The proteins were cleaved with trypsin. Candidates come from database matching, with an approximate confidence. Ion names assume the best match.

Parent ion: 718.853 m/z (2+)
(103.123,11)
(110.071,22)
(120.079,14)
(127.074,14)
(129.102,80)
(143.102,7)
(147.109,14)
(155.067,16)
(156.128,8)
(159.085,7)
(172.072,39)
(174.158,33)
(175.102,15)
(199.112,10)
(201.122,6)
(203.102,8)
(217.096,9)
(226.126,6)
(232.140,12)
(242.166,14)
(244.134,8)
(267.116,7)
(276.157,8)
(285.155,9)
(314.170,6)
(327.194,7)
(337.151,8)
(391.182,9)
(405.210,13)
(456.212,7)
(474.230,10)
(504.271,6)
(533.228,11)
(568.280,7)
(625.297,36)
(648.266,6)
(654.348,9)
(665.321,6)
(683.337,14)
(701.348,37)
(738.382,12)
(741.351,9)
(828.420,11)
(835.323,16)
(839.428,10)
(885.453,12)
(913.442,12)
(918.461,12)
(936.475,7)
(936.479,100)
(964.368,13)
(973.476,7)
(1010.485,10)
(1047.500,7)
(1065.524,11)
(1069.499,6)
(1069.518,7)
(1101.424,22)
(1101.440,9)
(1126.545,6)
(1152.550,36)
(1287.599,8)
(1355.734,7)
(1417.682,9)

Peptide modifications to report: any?
No, none to report.

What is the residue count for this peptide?
Number of residues: 14.

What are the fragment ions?
405.21: y4; 568.28: y5 +Y; 625.30: y6 +G; 738.38: y7 +I; 839.43: y8 +T; 936.48: y9 +P; 1065.52: y10 +E; 1152.55: y11 +S; 172.07: b2 +GN; 285.16: b3 +I; 129.10: y1-18; 918.46: y9-18

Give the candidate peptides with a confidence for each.
GNISEPTIGYGSNK
Estimated confidence: almost certain, 99%
Alternative assignments: none found

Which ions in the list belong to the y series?
y4, y5, y6, y7, y8, y9, y10 and y11.